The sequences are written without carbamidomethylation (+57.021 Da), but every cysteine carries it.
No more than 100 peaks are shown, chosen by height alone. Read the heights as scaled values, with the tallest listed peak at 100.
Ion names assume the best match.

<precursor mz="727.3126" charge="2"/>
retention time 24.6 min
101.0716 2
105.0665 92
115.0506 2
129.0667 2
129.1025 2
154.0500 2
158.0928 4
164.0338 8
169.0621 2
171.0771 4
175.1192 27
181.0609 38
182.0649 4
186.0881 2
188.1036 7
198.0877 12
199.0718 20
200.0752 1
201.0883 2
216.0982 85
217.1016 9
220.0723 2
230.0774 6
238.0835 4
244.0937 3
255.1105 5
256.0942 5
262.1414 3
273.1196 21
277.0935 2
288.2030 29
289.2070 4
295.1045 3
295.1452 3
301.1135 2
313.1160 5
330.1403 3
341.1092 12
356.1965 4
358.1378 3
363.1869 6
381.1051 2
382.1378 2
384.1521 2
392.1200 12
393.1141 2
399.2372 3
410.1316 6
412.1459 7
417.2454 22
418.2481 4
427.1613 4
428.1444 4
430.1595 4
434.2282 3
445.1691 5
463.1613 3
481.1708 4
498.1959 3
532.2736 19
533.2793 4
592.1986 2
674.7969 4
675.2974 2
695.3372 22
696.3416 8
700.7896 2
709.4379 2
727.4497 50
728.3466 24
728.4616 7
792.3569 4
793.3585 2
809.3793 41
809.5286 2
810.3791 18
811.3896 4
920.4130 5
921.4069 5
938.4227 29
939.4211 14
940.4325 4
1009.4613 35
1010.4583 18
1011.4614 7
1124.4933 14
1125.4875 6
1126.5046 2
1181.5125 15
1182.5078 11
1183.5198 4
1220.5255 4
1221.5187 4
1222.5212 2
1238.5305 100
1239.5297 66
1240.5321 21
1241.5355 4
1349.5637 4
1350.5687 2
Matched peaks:
y1 175.1192
y2 288.2030
y3 417.2454
y4 532.2736
y5 695.3372
y6 809.3793
y7 938.4227
y8 1009.4613
y9 1124.4933
y10 1181.5125
y11 1238.5305
b2 216.0982
b3 273.1196
b4 330.1403
b5 445.1691
y1-NH3 158.0928
y3-H2O 399.2372
y6-NH3 792.3569
y7-H2O 920.4130
y11-H2O 1220.5255
y12-NH3 1349.5637
y12-H2O²⁺ 674.7969
b2-H2O 198.0877
b2-NH3 199.0718
b3-H2O 255.1105
b3-NH3 256.0942
b4-NH3 313.1160
b5-H2O 427.1613
b5-NH3 428.1444
b6-H2O 498.1959
a2 188.1036
GG internal 115.0506
QG internal 186.0881
AE internal 201.0883
GGD internal 230.0774
EN internal 244.0937
GGDA internal 301.1135
QGGD internal 358.1378
DAEN internal 430.1595
Q immonium 101.0716
b2-NH3 M+1 200.0752
b2 M+1 217.1016
y2 M+1 289.2070
y3 M+1 418.2481
y4 M+1 533.2793
y12-H2O²⁺ M+1 675.2974
y5 M+1 696.3416
y6-NH3 M+1 793.3585
y6 M+1 810.3791
y6 M+2 811.3896
y7 M+1 939.4211
y7 M+2 940.4325
y8 M+1 1010.4583
y8 M+2 1011.4614
y9 M+1 1125.4875
y10 M+1 1182.5078
y10 M+2 1183.5198
y11-H2O M+1 1221.5187
y11-H2O M+2 1222.5212
y11 M+1 1239.5297
y11 M+2 1240.5321
y11 M+3 1241.5355
y12-NH3 M+1 1350.5687
Likeliest peptide: SQGGDAENYDEIR (0.99)
Mods: none
Chemical formula: C58H88N18O26
Calculated mass: 1452.6117 Da
Precursor mass error: -0.7 ppm
Intensity explained: 71%
Backbone bonds with an ion: 11 of 12
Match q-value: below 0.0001
Protein: Probable transcriptional regulatory protein Pden_1905 (Pden_1905, A1B3A6)
Species: Paracoccus denitrificans
Measured neutral mass: 1452.611 Da

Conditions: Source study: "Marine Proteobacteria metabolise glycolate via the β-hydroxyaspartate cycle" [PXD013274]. The biological material was derived from Paracoccus denitrificans PD1222. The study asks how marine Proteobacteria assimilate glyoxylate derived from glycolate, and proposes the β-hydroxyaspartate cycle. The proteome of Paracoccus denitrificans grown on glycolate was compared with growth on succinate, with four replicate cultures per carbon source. The digest was prepared with trypsin. Data acquired on Q Exactive.